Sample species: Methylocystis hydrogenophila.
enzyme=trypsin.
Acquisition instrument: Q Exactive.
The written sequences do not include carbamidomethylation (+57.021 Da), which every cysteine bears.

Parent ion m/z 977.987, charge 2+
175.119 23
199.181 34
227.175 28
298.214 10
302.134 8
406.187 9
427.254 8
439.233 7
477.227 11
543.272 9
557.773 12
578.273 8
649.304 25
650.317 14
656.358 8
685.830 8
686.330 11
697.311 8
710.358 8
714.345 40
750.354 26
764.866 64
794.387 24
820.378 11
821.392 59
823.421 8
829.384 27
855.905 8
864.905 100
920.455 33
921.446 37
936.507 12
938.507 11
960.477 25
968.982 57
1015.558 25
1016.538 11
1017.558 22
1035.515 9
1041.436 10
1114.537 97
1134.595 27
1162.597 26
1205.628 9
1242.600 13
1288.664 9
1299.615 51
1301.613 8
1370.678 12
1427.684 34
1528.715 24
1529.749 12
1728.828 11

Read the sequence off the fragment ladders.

Precursor m/z 977.987 at 2+ works out to 1953.959 Da neutral mass.

Start at 19.018 (water plus a proton) and follow the y series from the C-terminus:
y1 175.119: +156.101 = R
y3 406.187: +231.068 = a gap (could be A + C(+57.02), in either order)
y4 477.227: +71.040 = A
y5 578.273: +101.046 = T
y6 649.304: +71.031 = A
y7 750.354: +101.050 = T
y8 821.392: +71.038 = A
y9 920.455: +99.063 = V
y11 1114.537: +194.082 = a gap (could be G + H, in either order)
y12 1242.600: +128.063 = Q
y13 1299.615: +57.015 = G
y(n) 1427.684: +128.069 = a gap (could be Q, or A + G, in either order)
y(n) 1528.715: +101.031 = T
Taking the last y ion from MH+ leaves 426.25 = a stretch of undetermined residues

b ladder as read from the N-terminus, with a proton (1.007) as the base:
b2 227.175: +226.168 = possibly L/I + L/I
b3 298.214: +71.039 = A
b4 427.254: +129.040 = E
b(n) 656.358: +229.104 = a gap (could be Q + T, in either order)
b(n) 1035.515: +379.157 = a stretch of undetermined residues
b(n) 1134.595: +99.080 = V
b(n) 1205.628: +71.033 = A

Together the steps give {226.168}AET{128.069}GQ{194.082}VATATA{231.068}R, with each open stretch written as its mass.

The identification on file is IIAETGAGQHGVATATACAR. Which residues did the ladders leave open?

II weighs 226.168, for the gap of 226.168.
GA weighs 128.059, for the gap of 128.069.
HG weighs 194.080, for the gap of 194.082.
C[Carbamidomethyl]A weighs 231.068, for the gap of 231.068.
The whole peptide comes to 1953.969 Da, against 1953.959 measured.

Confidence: 0.99
Assigned peaks: 175.12 [y1]; 199.18 [a2]; 227.18 [b2]; 298.21 [b3]; 302.13 [AET internal]; 406.19 [y3]; 427.25 [b4]; 477.23 [y4]; 557.77 [y11++]; 578.27 [y5]; 649.30 [y6]; 650.32 [y13++]; 656.36 [b7]; 685.83 [y14++]; 686.33 [y14++ M+1]; 714.35 [y15++]; 750.35 [y7]; 764.87 [y16++]; 820.38 [y17-H2O++]; 821.39 [y8]; 823.42 [b9-H2O]; 829.38 [y17++]; 855.91 [y18-H2O++]; 864.91 [y18++]; 920.46 [y9]; 921.45 [y19++]; 960.48 [b10-H2O]; 968.98 [precursor-H2O++]; 1035.52 [b11]; 1114.54 [y11]; 1134.60 [b12]; 1205.63 [b13]; 1242.60 [y12]; 1288.66 [b14-H2O]; 1299.62 [y13]; 1370.68 [y14]; 1427.68 [y15]; 1528.72 [y16]; 1728.83 [y18]